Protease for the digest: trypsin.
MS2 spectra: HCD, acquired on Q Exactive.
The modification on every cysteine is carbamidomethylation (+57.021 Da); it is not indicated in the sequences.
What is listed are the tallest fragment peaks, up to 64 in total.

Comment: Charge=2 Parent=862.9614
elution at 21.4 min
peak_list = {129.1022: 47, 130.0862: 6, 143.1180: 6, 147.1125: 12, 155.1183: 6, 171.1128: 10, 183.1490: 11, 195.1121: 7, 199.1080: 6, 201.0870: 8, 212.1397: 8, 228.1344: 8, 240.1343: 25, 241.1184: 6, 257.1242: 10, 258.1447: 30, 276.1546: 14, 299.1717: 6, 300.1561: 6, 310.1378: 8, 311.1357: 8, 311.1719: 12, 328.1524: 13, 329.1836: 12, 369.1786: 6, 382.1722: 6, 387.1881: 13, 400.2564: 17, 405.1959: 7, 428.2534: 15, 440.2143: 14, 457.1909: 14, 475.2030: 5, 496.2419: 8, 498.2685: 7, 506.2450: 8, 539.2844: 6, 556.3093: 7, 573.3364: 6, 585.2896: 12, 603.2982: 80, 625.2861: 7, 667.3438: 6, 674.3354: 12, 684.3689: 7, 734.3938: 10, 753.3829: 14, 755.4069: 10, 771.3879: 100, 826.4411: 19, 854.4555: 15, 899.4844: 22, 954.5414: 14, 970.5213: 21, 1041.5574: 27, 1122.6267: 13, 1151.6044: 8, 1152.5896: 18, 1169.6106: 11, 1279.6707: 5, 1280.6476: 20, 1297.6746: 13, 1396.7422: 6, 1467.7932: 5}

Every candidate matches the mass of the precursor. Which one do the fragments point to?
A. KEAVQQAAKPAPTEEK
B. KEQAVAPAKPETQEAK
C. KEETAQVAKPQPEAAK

A fits best. Matched ions (b and y): 24 for A, 6 for B and 5 for C.

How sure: 0.99
Labelled peaks:
* 147.1125 = y1
* 276.1546 = y2
* 405.1959 = y3
* 506.2450 = y4
* 603.2982 = y5
* 674.3354 = y6
* 771.3879 = y7
* 899.4844 = y8
* 970.5213 = y9
* 1041.5574 = y10
* 1169.6106 = y11
* 1297.6746 = y12
* 1396.7422 = y13
* 1467.7932 = y14
* 734.3938 = y14 2+
* 258.1447 = b2
* 329.1836 = b3
* 428.2534 = b4
* 556.3093 = b5
* 684.3689 = b6
* 755.4069 = b7
* 826.4411 = b8
* 954.5414 = b9
* 1122.6267 = b11
* 129.1022 = y1-H2O
* 130.0862 = y1-NH3
* 387.1881 = y3-H2O
* 585.2896 = y5-H2O
* 753.3829 = y7-H2O
* 1151.6044 = y11-H2O
* 1152.5896 = y11-NH3
* 1279.6707 = y12-H2O
* 1280.6476 = y12-NH3
* 240.1343 = b2-H2O
* 241.1184 = b2-NH3
* 311.1719 = b3-H2O
* 539.2844 = b5-NH3
* 667.3438 = b6-NH3
* 400.2564 = a4
* 854.4555 = precursor-NH3 2+
* 143.1180 = internal AV-CO
* 171.1128 = internal AV
* 199.1080 = internal PT
* 201.0870 = internal EA
* 228.1344 = internal VQ
* 257.1242 = internal QQ
* 299.1717 = internal AVQ
* 300.1561 = internal EAV
* 310.1378 = internal PTE-H2O
* 328.1524 = internal PTE
* 457.1909 = internal PTEE
* 496.2419 = internal PAPTE
* 625.2861 = internal PAPTEE